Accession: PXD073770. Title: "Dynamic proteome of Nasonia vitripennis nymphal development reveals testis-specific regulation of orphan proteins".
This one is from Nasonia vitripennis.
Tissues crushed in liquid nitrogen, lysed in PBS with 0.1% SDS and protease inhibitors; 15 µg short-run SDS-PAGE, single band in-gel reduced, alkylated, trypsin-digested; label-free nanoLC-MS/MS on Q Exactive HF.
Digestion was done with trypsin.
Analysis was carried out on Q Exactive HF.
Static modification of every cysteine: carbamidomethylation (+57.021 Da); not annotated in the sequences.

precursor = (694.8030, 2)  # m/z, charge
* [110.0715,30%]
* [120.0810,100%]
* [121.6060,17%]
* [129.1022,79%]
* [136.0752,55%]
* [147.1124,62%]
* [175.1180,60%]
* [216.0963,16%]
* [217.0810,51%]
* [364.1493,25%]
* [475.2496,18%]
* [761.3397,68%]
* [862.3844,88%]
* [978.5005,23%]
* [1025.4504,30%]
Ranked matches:
1) TDFYTGGGDGAAEK | probable
Modifications: none; Theoretical neutral mass: 1387.5892 Da; Precursor error: +1.6 ppm; Explained intensity: 82%; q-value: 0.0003; Protein match: Nuclear migration protein nudC (100114153, A0A7M7IMM4); Residues: 38-51; Taxon: Nasonia vitripennis
Labelled peaks:
120.0810  Imm-F
862.3844  y10+
129.1022  y1-H2O+
761.3397  y9+
147.1124  y1+
136.0752  Imm-Y
217.0810  b2+
1025.4504  y11+
364.1493  b3+
475.2496  y5+
216.0963  internal TGG